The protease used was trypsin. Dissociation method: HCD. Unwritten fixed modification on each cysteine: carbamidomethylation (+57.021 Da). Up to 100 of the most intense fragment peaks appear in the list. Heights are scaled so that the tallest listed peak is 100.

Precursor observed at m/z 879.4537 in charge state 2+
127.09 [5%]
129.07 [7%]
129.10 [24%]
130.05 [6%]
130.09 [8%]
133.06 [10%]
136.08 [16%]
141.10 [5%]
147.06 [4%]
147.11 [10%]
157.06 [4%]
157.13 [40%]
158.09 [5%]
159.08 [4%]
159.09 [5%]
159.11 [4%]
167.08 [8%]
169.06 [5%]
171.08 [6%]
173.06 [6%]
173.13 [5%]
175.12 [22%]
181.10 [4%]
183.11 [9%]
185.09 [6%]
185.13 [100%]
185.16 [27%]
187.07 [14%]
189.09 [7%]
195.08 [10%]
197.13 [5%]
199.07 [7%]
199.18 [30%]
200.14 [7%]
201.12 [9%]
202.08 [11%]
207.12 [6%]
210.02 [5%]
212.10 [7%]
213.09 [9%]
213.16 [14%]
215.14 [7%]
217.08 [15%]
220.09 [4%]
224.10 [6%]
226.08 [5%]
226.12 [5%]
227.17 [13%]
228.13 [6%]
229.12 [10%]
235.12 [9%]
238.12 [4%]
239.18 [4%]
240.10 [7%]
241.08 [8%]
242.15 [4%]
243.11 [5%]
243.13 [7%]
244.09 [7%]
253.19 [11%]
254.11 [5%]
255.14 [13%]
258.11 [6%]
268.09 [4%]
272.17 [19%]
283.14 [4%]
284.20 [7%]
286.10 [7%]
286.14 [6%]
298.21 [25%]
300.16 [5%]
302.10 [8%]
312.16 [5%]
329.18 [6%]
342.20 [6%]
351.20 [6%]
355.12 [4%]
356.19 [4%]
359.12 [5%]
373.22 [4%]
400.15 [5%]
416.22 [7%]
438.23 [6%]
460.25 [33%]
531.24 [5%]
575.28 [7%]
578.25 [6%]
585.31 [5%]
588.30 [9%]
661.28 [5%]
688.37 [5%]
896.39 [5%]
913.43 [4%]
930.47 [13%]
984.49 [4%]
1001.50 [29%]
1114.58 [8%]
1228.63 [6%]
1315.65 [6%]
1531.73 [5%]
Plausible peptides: {"LLDTSNIANQLDSTPR": "99%"}
Formula: C73H124N22O28
Bond coverage: 13 of 15
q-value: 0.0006
Cleavage: one end was not made by the enzyme
Identified fragments:
mz,ion
158.09,y1-NH3
175.12,y1
199.18,a2
227.17,b2
255.14,y2-NH3
272.17,y2
286.14,int(STP)
342.20,b3
356.19,y3-NH3
373.22,y3
460.25,y4
575.28,y5
688.37,y6
913.43,y8-NH3
930.47,y8
984.49,y9-NH3
1001.50,y9
1114.58,y10
1228.63,y11
1315.65,y12
1531.73,y14